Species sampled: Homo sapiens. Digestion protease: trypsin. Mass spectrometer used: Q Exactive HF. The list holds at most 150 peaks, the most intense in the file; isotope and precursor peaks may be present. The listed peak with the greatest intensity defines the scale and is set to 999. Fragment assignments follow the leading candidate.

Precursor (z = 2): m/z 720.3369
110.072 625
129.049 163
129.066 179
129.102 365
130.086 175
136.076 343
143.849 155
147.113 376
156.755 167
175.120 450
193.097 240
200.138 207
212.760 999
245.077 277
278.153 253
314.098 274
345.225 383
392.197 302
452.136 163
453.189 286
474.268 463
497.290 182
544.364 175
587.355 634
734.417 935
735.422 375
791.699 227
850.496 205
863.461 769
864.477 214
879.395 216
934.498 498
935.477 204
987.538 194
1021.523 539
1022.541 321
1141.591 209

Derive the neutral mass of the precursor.
First m/z − 1.00728, then × 2: 1438.659 Da.

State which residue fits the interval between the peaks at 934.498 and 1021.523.
Subtraction gives 87.025, which matches the residue mass of serine (S) (87.032).

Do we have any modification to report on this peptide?
Yes, it carries acetylation on K11.

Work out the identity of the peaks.
mz,ion
175.120,y1 +R
345.225,y2 +K[+42.0106]
474.268,y3 +E
587.355,y4 +L
734.417,y5 +F
863.461,y6 +E
934.498,y7 +A
1021.523,y8 +S
245.077,b2 +ED
314.098,b3-H2O
735.422,y5 M+1

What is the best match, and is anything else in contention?
EDSSSAEFLEK[+42.0106]R
Probability: 99%